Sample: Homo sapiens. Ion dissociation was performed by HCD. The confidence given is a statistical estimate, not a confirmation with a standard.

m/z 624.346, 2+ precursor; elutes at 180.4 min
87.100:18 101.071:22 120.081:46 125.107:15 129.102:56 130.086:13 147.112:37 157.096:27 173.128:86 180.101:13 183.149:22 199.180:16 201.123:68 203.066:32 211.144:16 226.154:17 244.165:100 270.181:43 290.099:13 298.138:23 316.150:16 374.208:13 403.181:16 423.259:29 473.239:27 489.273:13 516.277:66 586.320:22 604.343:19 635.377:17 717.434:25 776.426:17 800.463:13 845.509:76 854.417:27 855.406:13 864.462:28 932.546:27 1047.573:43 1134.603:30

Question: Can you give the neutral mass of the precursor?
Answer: 1246.677 Da. Working: subtract the proton mass 1.00728 from the m/z, then multiply by 2.

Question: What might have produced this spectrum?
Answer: LSDSPLFDLIK
Certainty: 99%

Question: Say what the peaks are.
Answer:
  120.081 immonium F
  129.102 y1-H2O
  130.086 y1-NH3
  147.112 y1
  173.128 a2
  183.149 PL-CO internal
  201.123 b2
  203.066 SD internal
  211.144 PL internal
  290.099 SDS internal
  298.138 b3-H2O
  316.150 b3
  403.181 b4
  423.259 y7++
  473.239 PLFD internal
  489.273 LFDL internal
  586.320 PLFDL internal
  635.377 y5
  845.509 y7
  932.546 y8
  1047.573 y9
  1134.603 y10

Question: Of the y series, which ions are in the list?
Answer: y1, y5, y7, y8, y9 and y10.